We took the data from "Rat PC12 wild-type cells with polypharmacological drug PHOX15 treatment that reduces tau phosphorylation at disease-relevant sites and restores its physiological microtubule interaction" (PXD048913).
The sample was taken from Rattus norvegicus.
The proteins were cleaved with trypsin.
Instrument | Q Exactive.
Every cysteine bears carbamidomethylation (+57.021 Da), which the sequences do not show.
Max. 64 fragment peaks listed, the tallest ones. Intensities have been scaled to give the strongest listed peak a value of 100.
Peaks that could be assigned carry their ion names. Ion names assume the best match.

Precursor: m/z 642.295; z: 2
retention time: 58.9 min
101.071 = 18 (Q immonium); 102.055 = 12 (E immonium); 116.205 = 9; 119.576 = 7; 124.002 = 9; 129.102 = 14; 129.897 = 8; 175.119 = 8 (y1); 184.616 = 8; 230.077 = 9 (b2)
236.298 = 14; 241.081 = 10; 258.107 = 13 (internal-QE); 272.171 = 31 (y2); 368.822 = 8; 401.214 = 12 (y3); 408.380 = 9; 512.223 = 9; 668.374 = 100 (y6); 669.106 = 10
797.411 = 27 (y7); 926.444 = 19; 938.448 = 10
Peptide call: DNQEEPGLEPR
Est. probability: 0.99
Mods: none | Explained intensity: 62% | Bond coverage: 6 of 10 | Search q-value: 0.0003 | Protein match: CAAX prenyl protease (Zmpste24, A6IS04) | Position in protein: 293-303 | Neutral mass: 1282.575 Da | Order not shown by the fragments: D1-N2, Q3-E4, P6-L8